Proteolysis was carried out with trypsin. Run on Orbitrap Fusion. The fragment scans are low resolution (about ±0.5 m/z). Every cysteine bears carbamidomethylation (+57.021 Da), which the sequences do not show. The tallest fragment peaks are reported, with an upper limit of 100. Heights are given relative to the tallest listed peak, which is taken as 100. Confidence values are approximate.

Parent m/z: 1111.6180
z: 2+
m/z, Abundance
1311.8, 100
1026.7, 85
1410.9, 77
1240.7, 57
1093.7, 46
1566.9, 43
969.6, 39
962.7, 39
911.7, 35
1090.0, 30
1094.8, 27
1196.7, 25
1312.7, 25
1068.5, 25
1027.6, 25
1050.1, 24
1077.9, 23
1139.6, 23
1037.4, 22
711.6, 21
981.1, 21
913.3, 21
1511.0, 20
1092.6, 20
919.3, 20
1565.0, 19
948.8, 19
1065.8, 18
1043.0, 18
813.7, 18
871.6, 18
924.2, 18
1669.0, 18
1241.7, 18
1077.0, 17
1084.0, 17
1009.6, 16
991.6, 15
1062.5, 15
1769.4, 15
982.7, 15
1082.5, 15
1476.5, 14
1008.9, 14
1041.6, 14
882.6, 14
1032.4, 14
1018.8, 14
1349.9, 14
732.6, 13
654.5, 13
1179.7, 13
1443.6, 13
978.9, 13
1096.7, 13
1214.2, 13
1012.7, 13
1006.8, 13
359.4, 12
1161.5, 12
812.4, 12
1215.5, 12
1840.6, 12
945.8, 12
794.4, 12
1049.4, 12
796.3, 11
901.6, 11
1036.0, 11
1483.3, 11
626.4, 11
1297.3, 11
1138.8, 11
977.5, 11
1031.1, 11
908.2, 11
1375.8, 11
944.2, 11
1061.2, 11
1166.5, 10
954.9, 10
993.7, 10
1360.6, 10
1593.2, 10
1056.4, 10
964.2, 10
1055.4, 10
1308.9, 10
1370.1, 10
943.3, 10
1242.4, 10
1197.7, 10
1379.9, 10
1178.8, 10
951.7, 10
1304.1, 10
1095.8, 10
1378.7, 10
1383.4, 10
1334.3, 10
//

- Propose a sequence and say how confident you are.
  #1 WPVATTGVVATIGSGNGPVVALR - secure

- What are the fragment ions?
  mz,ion
1311.8,y(14)
1026.7,y(11)
1410.9,y(15)
1240.7,y(13)
1566.9,y(17)
969.6,y(10)
911.7,b(9)
1196.7,b(12)
1312.7,y(14) iso1
1027.6,y(11) iso1
1139.6,y(12)
711.6,y(7)
1241.7,y(13) iso1
982.7,b(10)
882.6,y(9)
1018.8,y(22)++
654.5,y(6)
359.4,y(3)
812.4,b(8)
794.4,b(8)-H2O
1197.7,b(12) iso1
1178.8,b(12)-H2O
951.7,y(10)-H2O

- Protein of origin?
  Amidohydrolase (KP509_33G040300, A0A8T2QQ09), residues 126 to 148.

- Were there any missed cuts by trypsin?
  It has none.

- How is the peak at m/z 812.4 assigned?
  m/z 812.4 is assigned as b(8), that is, the first 8 residues (WPVATTGV), charge 1+.